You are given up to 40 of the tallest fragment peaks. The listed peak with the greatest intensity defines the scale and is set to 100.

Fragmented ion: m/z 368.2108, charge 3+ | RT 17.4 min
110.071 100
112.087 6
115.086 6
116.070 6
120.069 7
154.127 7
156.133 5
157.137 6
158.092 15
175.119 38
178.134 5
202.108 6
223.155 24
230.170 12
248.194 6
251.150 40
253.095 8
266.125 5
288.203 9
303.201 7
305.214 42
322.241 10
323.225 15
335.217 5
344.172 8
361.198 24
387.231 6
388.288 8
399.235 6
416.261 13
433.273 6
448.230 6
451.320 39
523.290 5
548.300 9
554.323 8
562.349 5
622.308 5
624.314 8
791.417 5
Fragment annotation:
mz,ion
451.320,y1
251.150,b2
562.349,y2-H2O
361.198,b3-H2O
448.230,b4-H2O
223.155,a2
110.071,Imm-H
305.214,intact tag
ID: HLQSGEK[TMTpro], very low
Observed mass: 1101.611 Da

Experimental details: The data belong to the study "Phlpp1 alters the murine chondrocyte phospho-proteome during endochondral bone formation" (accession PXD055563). Organism(s): Mus musculus. Experimental condition: material: chondrocytes; extract: total protein (unenriched); fraction: 02. Peptides were generated by digestion with trypsin. Acquired on Orbitrap Fusion Lumos.